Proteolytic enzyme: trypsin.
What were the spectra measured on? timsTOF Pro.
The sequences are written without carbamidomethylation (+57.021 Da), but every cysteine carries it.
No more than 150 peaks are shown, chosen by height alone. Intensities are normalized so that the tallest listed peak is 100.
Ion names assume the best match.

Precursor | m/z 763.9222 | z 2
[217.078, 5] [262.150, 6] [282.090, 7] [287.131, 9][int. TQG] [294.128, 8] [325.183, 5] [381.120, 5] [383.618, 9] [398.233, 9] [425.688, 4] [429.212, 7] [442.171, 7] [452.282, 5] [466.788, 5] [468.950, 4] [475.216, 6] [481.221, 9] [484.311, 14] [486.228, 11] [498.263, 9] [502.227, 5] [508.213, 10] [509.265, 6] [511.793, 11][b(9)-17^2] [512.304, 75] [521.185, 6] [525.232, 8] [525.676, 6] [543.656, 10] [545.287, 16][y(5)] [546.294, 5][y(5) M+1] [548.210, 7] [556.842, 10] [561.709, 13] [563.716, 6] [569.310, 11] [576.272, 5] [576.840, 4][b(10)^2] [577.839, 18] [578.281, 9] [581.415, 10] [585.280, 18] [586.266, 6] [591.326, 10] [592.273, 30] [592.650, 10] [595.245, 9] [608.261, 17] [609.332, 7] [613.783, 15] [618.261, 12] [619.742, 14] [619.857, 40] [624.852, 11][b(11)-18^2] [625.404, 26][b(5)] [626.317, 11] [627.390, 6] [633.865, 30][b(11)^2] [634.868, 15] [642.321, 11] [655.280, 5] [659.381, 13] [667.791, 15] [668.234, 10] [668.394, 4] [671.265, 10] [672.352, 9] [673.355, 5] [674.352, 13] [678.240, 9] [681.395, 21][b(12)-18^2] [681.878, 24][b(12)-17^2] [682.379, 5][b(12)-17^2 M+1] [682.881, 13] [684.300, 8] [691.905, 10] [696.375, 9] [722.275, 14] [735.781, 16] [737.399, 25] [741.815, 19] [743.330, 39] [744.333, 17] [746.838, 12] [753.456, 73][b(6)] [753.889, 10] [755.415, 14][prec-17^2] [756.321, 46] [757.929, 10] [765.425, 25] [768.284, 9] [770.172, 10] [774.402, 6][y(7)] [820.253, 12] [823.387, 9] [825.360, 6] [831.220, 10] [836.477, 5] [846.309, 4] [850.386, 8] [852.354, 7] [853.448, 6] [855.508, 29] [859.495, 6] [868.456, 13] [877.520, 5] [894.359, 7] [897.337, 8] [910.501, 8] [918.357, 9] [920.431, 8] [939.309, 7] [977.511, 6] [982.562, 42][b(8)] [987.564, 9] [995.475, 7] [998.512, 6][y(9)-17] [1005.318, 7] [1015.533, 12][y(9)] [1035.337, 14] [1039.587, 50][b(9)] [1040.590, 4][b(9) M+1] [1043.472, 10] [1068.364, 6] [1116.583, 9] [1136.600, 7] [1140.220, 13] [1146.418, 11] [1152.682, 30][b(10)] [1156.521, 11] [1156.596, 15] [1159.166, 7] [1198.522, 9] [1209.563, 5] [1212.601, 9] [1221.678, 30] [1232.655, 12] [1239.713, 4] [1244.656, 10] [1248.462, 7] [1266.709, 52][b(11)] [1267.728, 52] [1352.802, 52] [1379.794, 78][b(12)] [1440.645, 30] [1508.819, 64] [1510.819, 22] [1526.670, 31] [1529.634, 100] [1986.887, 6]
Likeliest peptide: LREILQTQGLNIE
Confidence: 0.99
Alternatives: n/a
PTMs: none | Molecular formula: C66H115N19O22 | Calculated monoisotopic mass: 1525.8464 Da | Precursor mass error: -10.8 ppm | Bonds covered: 8 of 12 | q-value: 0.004 | Neutral mass: 1525.830 Da | Stretches of unproven order: L1-I4, T7-Q8